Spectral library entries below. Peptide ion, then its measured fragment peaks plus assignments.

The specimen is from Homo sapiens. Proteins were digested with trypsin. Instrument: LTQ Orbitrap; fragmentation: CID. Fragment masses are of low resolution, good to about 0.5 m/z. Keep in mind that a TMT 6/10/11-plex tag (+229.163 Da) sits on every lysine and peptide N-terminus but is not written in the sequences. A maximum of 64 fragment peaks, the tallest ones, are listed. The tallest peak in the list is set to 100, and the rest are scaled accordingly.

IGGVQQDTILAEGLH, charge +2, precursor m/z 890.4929
326.11 ... 6 y3; 327.22 ... 6; 343.04 ... 5; 437.09 ... 6 y4-H2O; 455.09 ... 5 y4; 456.09 ... 6; 506.16 ... 18; 515.01 ... 22
526.17 ... 8 y5; 556.38 ... 7 b4; 562.66 ... 41; 571.23 ... 5; 571.91 ... 7; 628.16 ... 18; 639.20 ... 15 y6; 663.46 ... 12
684.29 ... 5 b5; 685.24 ... 5; 688.63 ... 6; 756.56 ... 10; 812.46 ... 5 b6; 813.49 ... 7; 841.95 ... 11; 852.11 ... 6
853.30 ... 13 y8; 854.32 ... 14; 859.03 ... 5; 860.29 ... 7; 867.95 ... 7; 868.94 ... 5; 869.99 ... 6; 876.49 ... 7
881.96 ... 34; 927.34 ... 22 b7; 928.65 ... 21; 967.95 ... 7; 1010.62 ... 9 b8-H2O; 1011.52 ... 5; 1028.48 ... 14 b8; 1029.46 ... 10 b8+i
1032.19 ... 10; 1032.89 ... 14; 1033.94 ... 39; 1035.37 ... 5; 1081.97 ... 5; 1124.64 ... 6 b9-NH3; 1141.62 ... 17 b9; 1142.57 ... 28
1143.22 ... 9; 1254.70 ... 23 b10; 1255.81 ... 38; 1325.62 ... 9 b11; 1326.72 ... 26; 1327.75 ... 5; 1438.67 ... 9; 1454.76 ... 17 b12
1455.73 ... 45; 1456.77 ... 5; 1511.73 ... 7 b13; 1512.87 ... 25; 1597.84 ... 5; 1624.87 ... 13 b14; 1625.92 ... 100; 1626.94 ... 15
Certainty: 99%